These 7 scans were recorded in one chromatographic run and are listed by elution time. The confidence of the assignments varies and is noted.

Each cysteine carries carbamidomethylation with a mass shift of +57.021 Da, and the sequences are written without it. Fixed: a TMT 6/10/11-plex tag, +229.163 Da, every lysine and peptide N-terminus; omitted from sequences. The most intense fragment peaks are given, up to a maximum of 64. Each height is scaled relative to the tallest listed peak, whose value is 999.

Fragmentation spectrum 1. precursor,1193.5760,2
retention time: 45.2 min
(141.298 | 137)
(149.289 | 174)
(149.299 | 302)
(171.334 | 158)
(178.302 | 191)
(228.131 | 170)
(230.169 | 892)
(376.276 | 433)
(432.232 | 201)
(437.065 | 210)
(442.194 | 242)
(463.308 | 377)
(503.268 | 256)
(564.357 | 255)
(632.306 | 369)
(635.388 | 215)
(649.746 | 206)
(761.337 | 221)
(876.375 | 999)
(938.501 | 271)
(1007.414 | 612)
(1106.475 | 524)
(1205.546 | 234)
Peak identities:
376.276 y1 +K
463.308 y2 +S
564.357 y3 +T
635.388 y4 +A
938.501 y7 +SSE
432.232 b2 +DS
503.268 b3 +A
632.306 b4 +E
761.337 b5 +E
876.375 b6 +D
1007.414 b7 +M
1106.475 b8 +V
1205.546 b9 +V
230.169 cleaved tag
Matches:
  DSAEEDMVVQNSSEATSK selected as M+1: 65%
  DSAEEDMVVQN(+0.98)SSEATSK: 30%
A deamidated peptide is hard to tell from a heavier isotope of the unmodified one.
Taxon: Mus musculus

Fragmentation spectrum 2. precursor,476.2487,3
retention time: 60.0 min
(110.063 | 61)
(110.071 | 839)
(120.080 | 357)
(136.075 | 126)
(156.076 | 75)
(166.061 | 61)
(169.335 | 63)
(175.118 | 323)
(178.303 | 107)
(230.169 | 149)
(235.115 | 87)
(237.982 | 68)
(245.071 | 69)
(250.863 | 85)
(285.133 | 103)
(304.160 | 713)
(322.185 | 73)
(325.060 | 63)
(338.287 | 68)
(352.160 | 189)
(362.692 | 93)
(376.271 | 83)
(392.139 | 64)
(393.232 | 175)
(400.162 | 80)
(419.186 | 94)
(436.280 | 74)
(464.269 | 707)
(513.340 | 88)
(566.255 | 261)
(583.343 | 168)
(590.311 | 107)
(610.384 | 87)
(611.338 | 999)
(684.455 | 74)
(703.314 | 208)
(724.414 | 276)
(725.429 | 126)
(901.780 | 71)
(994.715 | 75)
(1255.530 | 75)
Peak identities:
175.118 y1 +R
304.160 y2 +E
419.186 y3 +D
566.255 y4 +F
703.314 y5 +H
352.160 y5^2
393.232 b1 +Y
464.269 b2 +A
611.338 b3 +F
724.414 b4 +I
583.343 a3
285.133 HF internal
400.162 HFD internal
110.071 H immonium
120.080 F immonium
136.075 Y immonium
230.169 cleaved tag
Matches:
  YAFIHFDER: 99%
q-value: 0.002

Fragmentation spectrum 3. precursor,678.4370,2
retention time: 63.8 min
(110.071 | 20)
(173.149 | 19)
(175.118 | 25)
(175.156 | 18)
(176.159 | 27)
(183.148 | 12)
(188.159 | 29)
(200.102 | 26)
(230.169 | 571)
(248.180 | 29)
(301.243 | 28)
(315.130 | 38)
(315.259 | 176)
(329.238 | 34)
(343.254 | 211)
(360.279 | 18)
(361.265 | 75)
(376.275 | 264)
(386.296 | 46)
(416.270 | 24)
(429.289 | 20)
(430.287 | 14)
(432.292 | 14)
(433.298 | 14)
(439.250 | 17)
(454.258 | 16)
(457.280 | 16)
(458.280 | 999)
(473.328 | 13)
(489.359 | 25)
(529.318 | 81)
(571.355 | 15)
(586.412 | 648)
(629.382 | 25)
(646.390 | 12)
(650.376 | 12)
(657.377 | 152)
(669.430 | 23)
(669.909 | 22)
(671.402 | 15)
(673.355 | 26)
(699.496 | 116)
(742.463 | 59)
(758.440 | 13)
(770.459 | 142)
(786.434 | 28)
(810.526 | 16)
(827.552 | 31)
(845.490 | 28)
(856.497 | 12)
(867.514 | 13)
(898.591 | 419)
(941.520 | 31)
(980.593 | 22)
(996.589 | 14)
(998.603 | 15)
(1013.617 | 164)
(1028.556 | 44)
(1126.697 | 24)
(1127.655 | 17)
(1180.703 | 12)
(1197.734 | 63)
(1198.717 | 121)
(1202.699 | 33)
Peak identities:
376.275 y1 +K
489.359 y2 +L
586.412 y3 +P
699.496 y4 +L
827.552 y5 +Q
898.591 y6 +A
1013.617 y7 +N(+0.98)
343.254 b1 +I
458.280 b2 +N(+0.98)
529.318 b3 +A
657.377 b4 +Q
770.459 b5 +L
867.514 b6 +P
980.593 b7 +L
810.526 y5-NH3
996.589 y7-NH3
315.259 a1
430.287 a2
629.382 a4
742.463 a5
669.430 precursor-H2O^2
200.102 AQ internal
315.130 N(+0.98)AQ internal
230.169 cleaved tag
Matches:
  IN(+0.98)AQLPLK: 99%
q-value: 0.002
Taxon: Mus musculus

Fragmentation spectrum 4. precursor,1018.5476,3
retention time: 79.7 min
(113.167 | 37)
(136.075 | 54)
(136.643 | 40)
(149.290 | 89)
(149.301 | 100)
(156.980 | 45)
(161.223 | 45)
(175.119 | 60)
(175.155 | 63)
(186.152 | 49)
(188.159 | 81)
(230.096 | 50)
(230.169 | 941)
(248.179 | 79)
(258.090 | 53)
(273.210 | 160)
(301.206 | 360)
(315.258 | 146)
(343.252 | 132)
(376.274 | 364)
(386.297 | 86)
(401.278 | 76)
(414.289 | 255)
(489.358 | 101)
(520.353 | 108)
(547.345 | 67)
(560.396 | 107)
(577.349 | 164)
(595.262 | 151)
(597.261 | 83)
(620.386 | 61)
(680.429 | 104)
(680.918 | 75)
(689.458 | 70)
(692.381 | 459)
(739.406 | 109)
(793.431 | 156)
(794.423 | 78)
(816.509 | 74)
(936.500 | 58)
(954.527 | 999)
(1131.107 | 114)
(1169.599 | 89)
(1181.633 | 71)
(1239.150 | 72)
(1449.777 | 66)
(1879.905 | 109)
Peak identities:
376.274 y1 +K
489.358 y2 +L
560.396 y3 +A
816.509 y5 +QQ
680.429 y7^2 +KW
1131.107 y15^2
1181.633 y16^2 +T
1239.150 y17^2 +D
301.206 b1 +A
414.289 b2 +I
577.349 b3 +Y
692.381 b4 +D
793.431 b5 +T
273.210 a1
386.297 a2
136.075 Y immonium
230.169 cleaved tag
Matches:
  AIYDTPCIQ(+0.98)AESDKWQQALK: 75%
  AIYDTPCIQAESDKWQQ(+0.98)ALK: 5%
Too few site-determining ions to place the modification firmly.

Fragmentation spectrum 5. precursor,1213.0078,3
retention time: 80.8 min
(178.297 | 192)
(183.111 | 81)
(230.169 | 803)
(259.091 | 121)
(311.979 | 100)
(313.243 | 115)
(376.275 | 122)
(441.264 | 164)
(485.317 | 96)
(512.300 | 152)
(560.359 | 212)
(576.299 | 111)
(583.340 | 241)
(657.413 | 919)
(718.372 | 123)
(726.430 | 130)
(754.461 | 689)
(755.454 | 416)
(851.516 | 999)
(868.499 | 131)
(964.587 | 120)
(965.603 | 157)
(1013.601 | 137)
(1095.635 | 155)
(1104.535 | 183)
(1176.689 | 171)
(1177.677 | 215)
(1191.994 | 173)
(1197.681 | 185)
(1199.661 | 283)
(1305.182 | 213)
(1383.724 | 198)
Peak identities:
376.275 y1 +K
560.359 y3 +PS
657.413 y4 +P
754.461 y5 +P
851.516 y6 +P
964.587 y7 +L
1176.689 y9 +PD
576.299 b3 +M(+15.99)QA
718.372 b5 +AA
441.264 b2-CH4SO
512.300 b3-CH4SO
583.340 b4-CH4SO
1383.724 b12-CH4SO
230.169 cleaved tag
Matches:
  M(+15.99)QAAATLTEVAN(+0.98)GIESLGVKPDLPPPPSK selected as M+1: 85%
Taxon: Mus musculus

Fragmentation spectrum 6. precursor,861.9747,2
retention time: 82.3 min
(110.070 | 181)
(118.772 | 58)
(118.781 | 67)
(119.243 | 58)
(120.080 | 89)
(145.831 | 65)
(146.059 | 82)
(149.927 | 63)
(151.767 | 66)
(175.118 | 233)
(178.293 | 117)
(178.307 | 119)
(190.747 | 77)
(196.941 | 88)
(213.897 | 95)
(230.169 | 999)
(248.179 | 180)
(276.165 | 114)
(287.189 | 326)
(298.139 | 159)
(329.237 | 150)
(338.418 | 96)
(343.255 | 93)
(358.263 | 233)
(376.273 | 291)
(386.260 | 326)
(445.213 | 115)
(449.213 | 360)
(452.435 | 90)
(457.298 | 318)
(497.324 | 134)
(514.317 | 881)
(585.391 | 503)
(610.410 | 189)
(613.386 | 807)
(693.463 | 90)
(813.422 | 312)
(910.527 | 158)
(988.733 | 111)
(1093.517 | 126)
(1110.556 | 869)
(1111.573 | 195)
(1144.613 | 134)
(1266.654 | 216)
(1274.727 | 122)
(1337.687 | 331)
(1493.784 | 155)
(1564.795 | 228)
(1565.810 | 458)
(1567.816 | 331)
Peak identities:
175.118 y1 +R
276.165 y2 +T
813.422 y6
1110.556 y9 +PAE
1266.654 y11 +GV
1337.687 y12 +A
287.189 b1 +G
386.260 b2 +V
457.298 b3 +A
514.317 b4 +G
613.386 b5 +V
910.527 b8 +PAE
1144.613 b10 +FS
449.213 y3-NH3
1093.517 y9-NH3
358.263 a2
585.391 a5
298.139 PAE internal
120.080 F immonium
230.169 cleaved tag
Matches:
  GVAGVPAEFSIW(+3.99)TR: 90%
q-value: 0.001

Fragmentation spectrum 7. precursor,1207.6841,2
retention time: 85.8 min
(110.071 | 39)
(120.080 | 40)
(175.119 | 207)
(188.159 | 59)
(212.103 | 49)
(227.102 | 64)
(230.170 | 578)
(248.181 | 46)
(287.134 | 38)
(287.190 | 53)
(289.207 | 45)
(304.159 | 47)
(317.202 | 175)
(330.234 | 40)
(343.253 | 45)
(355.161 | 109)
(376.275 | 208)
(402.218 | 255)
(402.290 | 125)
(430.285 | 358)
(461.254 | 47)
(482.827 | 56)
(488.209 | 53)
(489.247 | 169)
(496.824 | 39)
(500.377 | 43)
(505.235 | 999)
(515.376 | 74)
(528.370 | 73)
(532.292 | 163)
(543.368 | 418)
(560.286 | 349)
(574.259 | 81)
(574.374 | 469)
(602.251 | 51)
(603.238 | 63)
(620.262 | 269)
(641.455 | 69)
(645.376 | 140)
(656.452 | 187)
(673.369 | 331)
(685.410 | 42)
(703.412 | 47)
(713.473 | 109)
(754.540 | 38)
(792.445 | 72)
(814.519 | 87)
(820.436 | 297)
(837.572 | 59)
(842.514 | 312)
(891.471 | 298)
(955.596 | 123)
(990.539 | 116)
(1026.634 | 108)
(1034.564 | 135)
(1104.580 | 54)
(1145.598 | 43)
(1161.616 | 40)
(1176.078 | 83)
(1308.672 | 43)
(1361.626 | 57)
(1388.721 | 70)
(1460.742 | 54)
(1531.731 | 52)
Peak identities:
376.275 y1 +K
574.374 y3 +PT
703.412 y4 +E
1034.564 y7 +PSF
1388.721 y10 +PEQ
317.202 b1 +S
430.285 b2 +L
543.368 b3 +L
656.452 b4 +I
713.473 b5 +G
842.514 b6 +E
955.596 b7 +L
1026.634 b8 +A
685.410 y4-H2O
1145.598 y8-NH3
289.207 a1
402.290 a2
515.376 a3
814.519 a6
355.161 PEQ internal
120.080 F immonium
230.170 cleaved tag
Matches:
  SLLIGELAPEQPSFEPTK: 99%
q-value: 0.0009
Taxon: Mus musculus

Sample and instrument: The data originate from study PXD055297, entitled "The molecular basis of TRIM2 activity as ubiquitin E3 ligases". Species listed for the study: Homo sapiens and Mus musculus. Recorded for this sample: method: TMT isobaric labelling, high pH reversed-phase fractionation, nanoLC-MS/MS DDA; fraction: fraction 3. The peptides result from digestion with trypsin. Ions fragmented via HCD.